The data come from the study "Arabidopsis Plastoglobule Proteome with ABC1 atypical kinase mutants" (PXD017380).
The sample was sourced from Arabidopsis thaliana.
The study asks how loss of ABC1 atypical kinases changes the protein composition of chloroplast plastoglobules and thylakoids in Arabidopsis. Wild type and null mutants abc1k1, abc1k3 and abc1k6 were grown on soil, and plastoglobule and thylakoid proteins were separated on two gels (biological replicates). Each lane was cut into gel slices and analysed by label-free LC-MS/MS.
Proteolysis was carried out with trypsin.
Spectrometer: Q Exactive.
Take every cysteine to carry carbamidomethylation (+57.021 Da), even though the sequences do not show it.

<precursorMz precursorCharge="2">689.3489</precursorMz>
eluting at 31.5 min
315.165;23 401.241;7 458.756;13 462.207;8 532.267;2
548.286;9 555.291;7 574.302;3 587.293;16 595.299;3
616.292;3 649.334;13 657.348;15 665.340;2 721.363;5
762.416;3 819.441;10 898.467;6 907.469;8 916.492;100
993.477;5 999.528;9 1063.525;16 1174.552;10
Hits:
#1 SVQM(+15.99)PGLTWGASK	very high
PTMs: oxidation on M4; Monoisotopic mass: 1376.6758 Da; Precursor error: +5.4 ppm; Share of listed intensity explained: 84%; Backbone bonds with an ion: 6 of 12; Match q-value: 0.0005; Order not shown by the fragments: S1-Q3, W9-K13
Peaks accounted for: 548.286 = y5; 649.334 = y6; 762.416 = y7; 819.441 = y8; 916.492 = y9; 458.756 = y9(2+); 1063.525 = y10; 532.267 = y10(2+); 315.165 = b3; 462.207 = b4; 999.528 = y10-CH4SO; 1174.552 = y11-NH3; 587.293 = y11-H2O(2+); 657.348 = precursor-CH4SO(2+)